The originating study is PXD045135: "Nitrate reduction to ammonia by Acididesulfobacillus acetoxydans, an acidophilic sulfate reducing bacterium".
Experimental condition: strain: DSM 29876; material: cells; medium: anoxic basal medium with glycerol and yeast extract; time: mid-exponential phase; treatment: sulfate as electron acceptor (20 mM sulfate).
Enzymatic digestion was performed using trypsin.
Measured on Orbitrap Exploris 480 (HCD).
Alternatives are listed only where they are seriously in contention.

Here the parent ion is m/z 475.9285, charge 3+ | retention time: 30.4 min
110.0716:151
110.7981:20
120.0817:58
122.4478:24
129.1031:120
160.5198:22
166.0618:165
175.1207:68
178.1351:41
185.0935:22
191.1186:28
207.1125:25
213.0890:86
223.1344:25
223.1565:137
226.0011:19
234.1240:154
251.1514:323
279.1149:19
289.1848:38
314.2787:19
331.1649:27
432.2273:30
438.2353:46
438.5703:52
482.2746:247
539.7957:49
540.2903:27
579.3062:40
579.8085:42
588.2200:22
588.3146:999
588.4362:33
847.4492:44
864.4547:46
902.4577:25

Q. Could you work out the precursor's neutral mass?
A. 1424.764 Da, found by subtracting 1.00728 from the m/z and multiplying the difference by 3.

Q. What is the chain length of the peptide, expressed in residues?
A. 12 residues long.

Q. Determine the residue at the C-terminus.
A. R = arginine.

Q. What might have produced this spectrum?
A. LHPDVSAEFRVR (99%)

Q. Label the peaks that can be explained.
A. 110.0716 H immonium | 120.0817 F immonium | 175.1207 y1 | 185.0935 int(PD-CO) | 213.0890 int(PD) | 223.1565 a2 | 251.1514 b2 | 289.1848 y4(2+) | 438.2353 y11(3+) | 438.5703 y11(3+) isotope | 482.2746 y8(2+) | 539.7957 y9(2+) | 579.3062 y10-H2O(2+) | 579.8085 y10-NH3(2+) | 588.3146 y10(2+) | 847.4492 y7-NH3 | 864.4547 y7